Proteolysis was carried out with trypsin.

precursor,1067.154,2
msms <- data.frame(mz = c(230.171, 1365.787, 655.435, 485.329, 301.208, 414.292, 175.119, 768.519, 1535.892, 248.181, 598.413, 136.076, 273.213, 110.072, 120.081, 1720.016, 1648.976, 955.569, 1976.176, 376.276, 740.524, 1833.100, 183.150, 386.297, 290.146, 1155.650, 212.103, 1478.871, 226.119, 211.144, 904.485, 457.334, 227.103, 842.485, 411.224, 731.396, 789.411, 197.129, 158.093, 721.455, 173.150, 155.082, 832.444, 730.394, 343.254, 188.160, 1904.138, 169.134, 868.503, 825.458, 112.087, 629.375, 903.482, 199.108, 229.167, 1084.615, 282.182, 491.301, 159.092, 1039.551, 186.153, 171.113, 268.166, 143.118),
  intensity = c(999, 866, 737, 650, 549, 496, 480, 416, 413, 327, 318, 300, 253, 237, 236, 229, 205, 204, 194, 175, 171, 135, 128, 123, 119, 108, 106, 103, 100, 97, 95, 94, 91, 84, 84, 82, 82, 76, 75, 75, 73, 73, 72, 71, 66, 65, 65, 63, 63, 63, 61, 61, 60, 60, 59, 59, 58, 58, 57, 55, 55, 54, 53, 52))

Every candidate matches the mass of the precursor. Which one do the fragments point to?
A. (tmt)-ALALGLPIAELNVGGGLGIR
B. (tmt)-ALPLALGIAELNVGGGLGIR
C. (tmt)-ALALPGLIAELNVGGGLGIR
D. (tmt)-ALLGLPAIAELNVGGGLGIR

(tmt)-ALALGLPIAELNVGGGLGIR, listed as A. The matched b and y ions number 18 for A, 10 for B, 14 for C and 10 for D.

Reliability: 99%
Ion assignments:
- 112.09: Imm-R-17
- 143.12: int(LG-28)
- 158.09: y1-17
- 171.11: int(LG)
- 175.12: y1
- 183.15: int(LP-28)
- 211.14: int(LP)
- 230.17: cleaved tag
- 268.17: int(GLP)
- 273.21: a1
- 282.18: int(PIA)
- 301.21: b1
- 386.30: a2
- 411.22: int(PIAE)
- 414.29: b2
- 457.33: a3
- 485.33: b3
- 598.41: b4
- 629.38: y7
- 655.44: b5
- 740.52: a6
- 768.52: b6
- 825.46: y9-17
- 842.49: y9
- 955.57: y10
- 1084.62: y11
- 1155.65: y12
- 1365.79: y14
- 1478.87: y15
- 1535.89: y16
- 1648.98: y17
- 1720.02: y18
- 1833.10: y19